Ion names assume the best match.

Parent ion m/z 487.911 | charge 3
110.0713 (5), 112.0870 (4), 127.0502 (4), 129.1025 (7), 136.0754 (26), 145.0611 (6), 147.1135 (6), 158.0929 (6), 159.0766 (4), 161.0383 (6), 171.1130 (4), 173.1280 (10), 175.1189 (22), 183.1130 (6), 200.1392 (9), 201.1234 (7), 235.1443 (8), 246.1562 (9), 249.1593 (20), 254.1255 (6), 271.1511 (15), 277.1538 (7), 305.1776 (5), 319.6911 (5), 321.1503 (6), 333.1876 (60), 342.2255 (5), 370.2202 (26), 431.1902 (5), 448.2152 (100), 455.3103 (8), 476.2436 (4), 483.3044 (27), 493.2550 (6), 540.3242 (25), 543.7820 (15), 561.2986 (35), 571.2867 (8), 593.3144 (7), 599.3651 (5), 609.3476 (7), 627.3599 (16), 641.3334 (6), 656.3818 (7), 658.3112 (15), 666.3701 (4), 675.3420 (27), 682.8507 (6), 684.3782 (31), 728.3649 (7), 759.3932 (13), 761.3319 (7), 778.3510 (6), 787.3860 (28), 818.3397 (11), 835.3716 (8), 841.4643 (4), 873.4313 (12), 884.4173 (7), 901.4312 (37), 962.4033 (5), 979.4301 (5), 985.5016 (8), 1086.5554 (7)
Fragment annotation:
- 175.12: y(1) +R
- 246.16: y(2) +A
- 333.19: y(3) +S
- 448.22: y(4) +D
- 561.30: y(5) +L
- 675.34: y(6) +N
- 778.35: y(7) +C
- 835.37: y(8) +G
- 979.43: y(10) +GS
- 271.15: b(2) +NR
- 370.22: b(3) +V
- 483.30: b(4) +I
- 540.32: b(5) +G
- 627.36: b(6) +S
- 684.38: b(7) +G
- 787.39: b(8) +C
- 901.43: b(9) +N
- 158.09: y(1)-NH3
- 431.19: y(4)-NH3
- 658.31: y(6)-NH3
- 761.33: y(7)-NH3
- 818.34: y(8)-NH3
- 962.40: y(10)-NH3
- 254.13: b(2)-NH3
- 609.35: b(6)-H2O
- 305.18: b(6)-H2O++
- 666.37: b(7)-H2O
- 342.23: a(3)
- 455.31: a(4)
- 599.37: a(6)
- 656.38: a(7)
- 759.39: a(8)
- 873.43: a(9)
- 127.05: internal-GS-H2O
- 145.06: internal-GS
- 159.08: internal-SA
- 161.04: internal-GC
- 171.11: internal-IG
- 112.09: immonium R-NH3
Possible peptides:
1) NRVIGSGCNLDSAR: very strong
Modifications: none
Monoisotopic mass: 1460.7154 Da
Observed mass: 1460.711 Da

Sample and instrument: Organisms in this study: Homo sapiens and Mus musculus. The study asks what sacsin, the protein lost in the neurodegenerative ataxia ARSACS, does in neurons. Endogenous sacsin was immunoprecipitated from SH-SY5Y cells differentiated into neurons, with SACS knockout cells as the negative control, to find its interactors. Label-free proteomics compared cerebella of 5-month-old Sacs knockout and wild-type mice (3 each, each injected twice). Experimental condition: strain: C57BL/6; material: cerebellum; genotype: wild type; extract: whole tissue lysate (8 M urea); method: Orbitrap Exploris 480. Enzymatic digestion was performed using trypsin. Frag. method: HCD.